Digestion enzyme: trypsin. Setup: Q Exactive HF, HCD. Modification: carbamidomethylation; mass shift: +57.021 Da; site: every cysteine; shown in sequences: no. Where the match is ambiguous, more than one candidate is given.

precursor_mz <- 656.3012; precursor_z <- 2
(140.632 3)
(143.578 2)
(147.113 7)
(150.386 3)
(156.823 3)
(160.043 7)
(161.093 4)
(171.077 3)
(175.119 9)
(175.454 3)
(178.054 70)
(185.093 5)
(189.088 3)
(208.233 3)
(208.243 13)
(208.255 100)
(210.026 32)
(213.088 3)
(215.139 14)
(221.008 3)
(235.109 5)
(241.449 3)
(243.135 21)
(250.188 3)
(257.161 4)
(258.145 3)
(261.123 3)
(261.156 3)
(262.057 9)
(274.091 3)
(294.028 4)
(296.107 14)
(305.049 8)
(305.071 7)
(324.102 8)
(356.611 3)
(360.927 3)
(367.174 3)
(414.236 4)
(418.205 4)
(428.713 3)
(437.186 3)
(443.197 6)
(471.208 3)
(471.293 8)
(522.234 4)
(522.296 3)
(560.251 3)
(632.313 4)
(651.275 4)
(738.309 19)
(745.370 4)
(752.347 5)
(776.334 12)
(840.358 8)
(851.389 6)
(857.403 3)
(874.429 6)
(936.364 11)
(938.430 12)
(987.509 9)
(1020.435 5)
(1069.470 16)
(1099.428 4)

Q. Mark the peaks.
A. 147.113: y1, 215.139: a2, 243.135: b2, 257.161: y2-H2O, 258.145: y2-NH3, 443.197: b4-H2O, 522.234: y4, 651.275: y5, 738.309: y6, 851.389: y7, 938.430: y8, 1069.470: y9

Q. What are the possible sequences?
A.
- LEMSISESCQK, high, 99%

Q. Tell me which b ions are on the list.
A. b2.

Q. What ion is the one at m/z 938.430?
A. The ion at m/z 938.430 is y8, corresponding to the last 8 residues (SISESCQK), charge 1+.